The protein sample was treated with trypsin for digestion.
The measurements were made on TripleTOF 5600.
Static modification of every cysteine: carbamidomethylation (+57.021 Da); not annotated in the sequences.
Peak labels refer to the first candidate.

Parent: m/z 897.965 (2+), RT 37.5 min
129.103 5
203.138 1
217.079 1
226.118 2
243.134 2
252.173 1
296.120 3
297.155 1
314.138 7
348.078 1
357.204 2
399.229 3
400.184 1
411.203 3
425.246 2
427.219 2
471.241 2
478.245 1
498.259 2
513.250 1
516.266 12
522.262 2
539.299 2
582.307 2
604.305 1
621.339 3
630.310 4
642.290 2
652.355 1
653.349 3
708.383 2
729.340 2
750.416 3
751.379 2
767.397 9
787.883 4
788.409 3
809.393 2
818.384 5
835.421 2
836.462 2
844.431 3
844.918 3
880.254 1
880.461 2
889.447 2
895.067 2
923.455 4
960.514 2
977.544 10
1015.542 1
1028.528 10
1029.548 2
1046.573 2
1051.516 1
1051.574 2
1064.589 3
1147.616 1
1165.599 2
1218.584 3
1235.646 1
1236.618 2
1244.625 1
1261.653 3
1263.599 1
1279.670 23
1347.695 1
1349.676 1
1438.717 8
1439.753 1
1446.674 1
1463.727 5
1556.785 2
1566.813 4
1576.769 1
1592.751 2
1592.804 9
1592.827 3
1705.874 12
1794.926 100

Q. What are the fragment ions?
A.
203.138  y2
226.118  internal PQ
243.134  internal EI
297.155  internal PQA
314.138  internal PSE
400.184  internal STNP
427.219  internal PSEI
498.259  y5-H2O
516.266  y5
621.339  internal PQANPL
630.310  y6
653.349  b6
767.397  b7
787.883  b15-H2O^2+
818.384  y8
844.431  b16-H2O^2+
844.918  b16-NH3^2+
889.447  parent-NH3^2+
960.514  b9-NH3
977.544  b9
1028.528  y10
1046.573  b10-H2O
1064.589  b10
1147.616  b11-H2O
1165.599  b11
1261.653  b12-H2O
1279.670  b12
1438.717  y14
1463.727  b14
1566.813  y15
1592.804  b15
1705.874  b16
1794.926  parent

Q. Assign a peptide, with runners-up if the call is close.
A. DIKPQANPLSTNPSEIA [99%]

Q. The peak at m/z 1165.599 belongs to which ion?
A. Ion b11 is the peak at m/z 1165.599: the first 11 residues (DIKPQANPLST), charge 1+.